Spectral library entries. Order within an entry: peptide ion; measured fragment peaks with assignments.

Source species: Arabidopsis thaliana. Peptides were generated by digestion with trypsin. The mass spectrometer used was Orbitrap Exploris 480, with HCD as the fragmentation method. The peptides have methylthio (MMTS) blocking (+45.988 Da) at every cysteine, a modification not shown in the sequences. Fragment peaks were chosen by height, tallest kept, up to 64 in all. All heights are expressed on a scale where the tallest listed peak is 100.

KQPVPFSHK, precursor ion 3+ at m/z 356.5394
120.081	9	b2-H2O²⁺
129.066	5	?
129.103	100	y1-H2O
130.087	18	y1-NH3
143.118	35	?
146.587	5	?
147.113	22	y1
155.082	5	?
156.077	9	?
159.113	5	?
169.134	22	internal PV-CO
175.120	7	?
179.093	5	?
181.134	15	?
183.077	5	?
183.150	6	?
196.121	10	?
197.104	9	internal SH-CO
197.129	9	internal PV
204.634	62	?
205.098	8	?
209.093	5	?
213.148	94	?
217.134	10	?
222.124	15	?
225.099	36	internal SH
226.119	7	internal QP
227.290	11	?
239.151	24	b2-H2O
240.135	51	b2-NH3
243.110	9	?
257.161	17	b2
266.162	16	y2-H2O
268.166	12	?
271.688	6	?
275.172	14	?
284.172	29	y2
299.162	9	y5-H2O²⁺
308.166	27	y5²⁺
317.220	5	?
324.146	6	?
325.188	10	internal QPV
337.188	21	b3-NH3
342.251	7	?
353.194	11	y3-H2O
354.157	10	internal FSH-H2O
354.215	39	b3
371.205	47	y3
372.168	9	internal FSH
383.217	6	?
396.261	6	?
400.164	5	?
414.272	33	?
436.255	21	b4-NH3
441.226	13	?
453.283	33	b4
469.221	12	internal PFSH
487.230	17	?
500.263	10	y4-H2O
518.273	35	y4
524.358	5	?
542.367	30	?
597.315	18	y5-H2O
615.326	100	y5
P(correct): 0.99

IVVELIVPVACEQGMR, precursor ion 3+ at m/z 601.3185
120.081	2	?
129.103	8	?
130.087	3	?
147.113	17	?
169.134	10	?
175.119	2	y1
185.165	8	a2
197.129	6	?
199.145	1	?
199.181	13	?
201.124	5	?
213.160	8	b2
227.176	6	?
227.299	5	?
229.119	42	?
242.187	5	?
243.135	4	?
260.198	40	?
268.167	2	internal PVA
279.048	1	?
297.182	2	?
312.229	2	b3
314.210	1	?
326.172	1	?
326.245	2	internal LIV
328.188	2	internal VVE
342.203	100	internal VEL
356.219	6	internal ELI
363.182	3	y3
373.282	42	?
384.214	2	?
410.266	1	?
427.293	14	?
431.233	2	?
441.272	8	b4
455.288	24	internal VELI
473.299	1	?
484.313	1	?
491.240	4	y4
502.325	9	?
509.335	1	?
518.723	4	y9²⁺
526.362	2	a5
538.237	2	?
554.356	11	b5
568.300	1	?
568.370	3	?
583.384	3	?
620.284	3	y5
651.324	2	?
653.429	3	?
667.439	6	b6
717.298	2	?
764.409	1	?
766.507	2	b7
769.281	11	y6
840.319	22	y7
861.460	9	?
939.385	7	y8
976.488	10	?
1036.440	19	y9
1135.507	2	y10
P(correct): 0.99

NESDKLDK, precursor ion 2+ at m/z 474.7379
129.102	55	y1-H2O
130.087	26	y1-NH3
147.113	35	y1
157.061	7	?
171.077	9	?
181.061	12	?
185.056	9	?
198.088	4	?
199.072	23	?
216.098	56	a2
226.083	19	b2-H2O
226.119	7	?
227.067	4	b2-NH3
227.300	4	?
244.093	27	b2
244.129	7	y2-H2O
262.140	28	y2
313.151	4	internal SDK-H2O
331.162	6	internal SDK
353.193	7	y6²⁺
357.214	6	y3-H2O
375.224	22	y3
379.191	3	?
399.704	4	?
408.709	28	y7-H2O²⁺
413.701	6	?
417.714	9	y7²⁺
422.707	24	?
426.235	7	?
427.700	4	?
435.716	3	?
436.704	8	?
444.246	14	internal SDKL
448.215	3	?
448.705	4	?
456.726	7	?
457.219	9	?
457.712	5	?
466.223	17	precursor-NH3²⁺
470.189	4	?
472.242	3	internal DKLD
485.309	3	y4-H2O
503.319	17	y4
555.277	5	?
557.220	3	b5-NH3
559.273	16	?
573.287	3	?
577.284	3	?
583.267	5	?
600.337	3	y5-H2O
618.347	14	y5
670.302	7	b6-NH3
687.379	8	?
688.310	5	?
698.296	5	?
705.379	100	y6
773.311	4	?
785.340	4	b7-NH3
801.307	4	?
802.364	6	b7
816.411	13	y7-H2O
826.399	4	?
834.422	23	y7
844.406	29	?
P(correct): 0.90

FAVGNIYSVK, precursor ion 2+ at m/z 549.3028
120.081	76	Imm-F
127.087	5	?
129.103	16	y1-H2O
130.087	6	y1-NH3
136.076	31	Imm-Y
143.118	4	?
147.113	12	y1
155.082	23	?
183.150	71	?
185.165	7	?
191.119	36	a2
193.098	4	?
193.109	3	?
211.145	75	?
219.114	33	b2
227.296	6	?
235.094	8	?
253.094	7	?
263.089	4	?
269.108	6	?
271.141	3	internal VGN
278.154	11	?
300.669	6	?
310.213	10	?
318.146	7	?
333.214	9	y3
346.127	3	?
415.213	14	?
458.256	8	?
496.278	12	y4
501.298	6	?
529.293	25	?
530.240	10	?
559.907	4	?
572.336	5	?
600.331	11	?
629.357	24	?
643.325	7	?
657.352	100	?
658.280	7	?
663.265	3	?
671.787	4	?
680.790	16	?
686.790	4	?
700.784	4	?
711.399	3	?
718.256	8	?
723.405	5	y6
728.426	41	?
736.361	5	?
756.421	20	?
758.355	4	?
762.324	6	?
780.427	34	y7
790.834	10	?
792.309	3	?
830.352	4	?
831.347	4	?
835.430	4	?
839.360	17	?
879.496	28	y8
946.369	5	?
950.533	12	y9
1035.395	11	?
P(correct): 0.99

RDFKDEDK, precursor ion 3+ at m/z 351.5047
120.081	41	Imm-F
129.103	95	y1-H2O
130.087	21	y1-NH3
130.092	1	?
139.087	3	?
140.083	2	?
147.113	22	y1
157.109	3	?
175.119	2	?
181.061	2	?
183.124	3	?
195.077	4	?
195.114	2	?
199.109	2	?
200.151	8	?
209.093	2	?
213.088	13	?
217.082	5	internal DE-CO
226.119	6	?
227.067	3	internal DE-H2O
227.115	2	?
227.299	9	?
231.150	2	?
244.130	4	y2-H2O
245.078	9	internal DE
245.114	3	y2-NH3
255.110	10	b2-NH3
262.140	25	y2
272.136	100	b2
274.155	2	b4²⁺
276.172	2	internal FK
309.143	3	y5-NH3²⁺
317.657	4	y5²⁺
322.662	12	b5-H2O²⁺
331.667	10	b5²⁺
337.153	2	?
360.105	3	internal DED
364.671	2	?
373.172	13	y3-H2O
382.192	3	?
387.184	3	b6-H2O²⁺
391.186	6	y3
391.215	15	?
391.692	5	?
392.184	1	?
392.212	3	?
396.188	4	b6²⁺
402.177	2	b3-NH3
419.204	22	b3
436.194	2	?
436.231	14	?
445.197	2	?
453.702	6	b7²⁺
462.219	2	?
462.707	6	?
488.201	4	y4-H2O
489.187	2	y4-NH3
506.210	36	y4
530.274	2	b4-NH3
547.300	7	b4
598.280	1	?
616.292	2	y5-H2O
634.305	14	y5
662.327	4	b5
P(correct): 0.99